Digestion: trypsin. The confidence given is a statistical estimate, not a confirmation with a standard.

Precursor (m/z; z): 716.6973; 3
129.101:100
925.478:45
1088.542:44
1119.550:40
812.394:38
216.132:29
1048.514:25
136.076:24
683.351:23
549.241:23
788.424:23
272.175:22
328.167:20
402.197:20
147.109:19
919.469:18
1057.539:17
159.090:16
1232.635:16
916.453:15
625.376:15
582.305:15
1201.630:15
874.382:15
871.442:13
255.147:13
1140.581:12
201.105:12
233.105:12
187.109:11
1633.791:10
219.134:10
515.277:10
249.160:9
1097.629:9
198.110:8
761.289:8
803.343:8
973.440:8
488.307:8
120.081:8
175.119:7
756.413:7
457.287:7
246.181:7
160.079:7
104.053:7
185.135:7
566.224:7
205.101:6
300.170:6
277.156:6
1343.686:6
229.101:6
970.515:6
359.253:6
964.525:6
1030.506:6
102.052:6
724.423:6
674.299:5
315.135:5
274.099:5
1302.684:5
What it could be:
1. SKWLSGEQLAEMYHELVK (high)
Modifications: none
Formula: C97H150N24O29S
Theoretical neutral mass: 2147.0721 Da
Error: -1.0 ppm
Explained intensity: 37%
Backbone bonds with an ion: 9 of 17
Order not shown by the fragments: S1-K2, W3-L4, S5-Q8, Y13-H14, E15-L16, V17-K18
Assigned peaks:
104.053 → Imm-M
129.101 → y1-H2O
136.076 → Imm-Y
159.090 → Imm-W
216.132 → b2
246.181 → y2
488.307 → y4
515.277 → b9++
788.424 → y6
916.453 → b8
919.469 → y7
1030.506 → y8-H2O
1048.514 → y8
1119.550 → y9
1232.635 → y10
1633.791 → y14